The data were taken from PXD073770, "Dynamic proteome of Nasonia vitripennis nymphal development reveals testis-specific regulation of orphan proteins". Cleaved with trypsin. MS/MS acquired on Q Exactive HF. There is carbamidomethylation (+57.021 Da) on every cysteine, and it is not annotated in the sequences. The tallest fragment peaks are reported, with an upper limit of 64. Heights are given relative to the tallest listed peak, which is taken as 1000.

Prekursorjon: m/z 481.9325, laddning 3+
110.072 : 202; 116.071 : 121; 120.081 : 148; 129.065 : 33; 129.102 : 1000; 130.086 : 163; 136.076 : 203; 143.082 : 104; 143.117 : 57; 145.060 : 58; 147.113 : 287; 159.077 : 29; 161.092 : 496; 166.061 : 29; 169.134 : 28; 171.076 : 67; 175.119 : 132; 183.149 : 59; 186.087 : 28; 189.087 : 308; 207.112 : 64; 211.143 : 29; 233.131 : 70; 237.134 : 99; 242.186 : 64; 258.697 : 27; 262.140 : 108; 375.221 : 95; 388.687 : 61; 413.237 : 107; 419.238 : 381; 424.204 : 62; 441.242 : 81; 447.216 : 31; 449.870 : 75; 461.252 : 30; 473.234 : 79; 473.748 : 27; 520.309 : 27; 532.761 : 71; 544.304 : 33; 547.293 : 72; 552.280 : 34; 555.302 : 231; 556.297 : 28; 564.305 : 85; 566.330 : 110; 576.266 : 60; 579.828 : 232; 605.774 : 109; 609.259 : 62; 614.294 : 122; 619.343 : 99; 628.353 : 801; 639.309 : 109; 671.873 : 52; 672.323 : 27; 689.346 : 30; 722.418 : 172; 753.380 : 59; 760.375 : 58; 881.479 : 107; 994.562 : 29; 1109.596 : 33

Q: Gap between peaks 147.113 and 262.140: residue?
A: The residue matching the gap of 115.027 is aspartate (D), residue mass 115.027.

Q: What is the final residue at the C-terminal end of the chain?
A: It is lysine (K).

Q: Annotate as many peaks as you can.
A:
y1-H2O: 129.102
y1-NH3: 130.086
y1: 147.113
a2: 161.092
b2-H2O: 171.076
b2: 189.087
y2: 262.140
y3: 375.221
y11+++: 419.238
y9++: 544.304
y10++: 579.828
y11-H2O++: 619.343
y11++: 628.353
y12++: 671.873

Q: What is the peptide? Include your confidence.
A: TSPAARDELKLDK
How sure: 0.99